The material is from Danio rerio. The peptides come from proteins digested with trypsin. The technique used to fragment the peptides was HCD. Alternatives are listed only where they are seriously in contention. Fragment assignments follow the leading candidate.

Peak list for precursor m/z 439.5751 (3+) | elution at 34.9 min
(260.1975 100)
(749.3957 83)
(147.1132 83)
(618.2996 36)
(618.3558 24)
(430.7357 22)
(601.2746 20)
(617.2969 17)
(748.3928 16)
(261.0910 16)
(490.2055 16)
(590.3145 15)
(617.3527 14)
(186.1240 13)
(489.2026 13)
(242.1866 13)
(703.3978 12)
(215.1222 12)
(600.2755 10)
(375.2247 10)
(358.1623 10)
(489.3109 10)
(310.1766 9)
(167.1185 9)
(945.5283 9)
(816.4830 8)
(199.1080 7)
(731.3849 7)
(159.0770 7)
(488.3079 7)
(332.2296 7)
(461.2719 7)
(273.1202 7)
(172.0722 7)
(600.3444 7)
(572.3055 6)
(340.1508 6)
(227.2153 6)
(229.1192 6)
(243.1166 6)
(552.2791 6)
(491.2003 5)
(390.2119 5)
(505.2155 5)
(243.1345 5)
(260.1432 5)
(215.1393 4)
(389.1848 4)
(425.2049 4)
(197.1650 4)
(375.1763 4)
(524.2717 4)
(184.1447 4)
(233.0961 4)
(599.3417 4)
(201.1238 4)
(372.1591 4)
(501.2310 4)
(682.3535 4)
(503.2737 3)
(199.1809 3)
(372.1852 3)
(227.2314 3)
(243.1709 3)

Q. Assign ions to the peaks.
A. y1+ = 147.1132, y3+ = 332.2296, y4+ = 461.2719, y5+ = 590.3145, y6+ = 703.3978, y7+ = 816.4830, y8+ = 945.5283, b2+ = 159.0770, b3+ = 273.1202, b4+ = 372.1852, b5+ = 501.2310, y5-H2O+ = 572.3055

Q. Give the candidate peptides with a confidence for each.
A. TGNVELLEEGKK
Match confidence: firm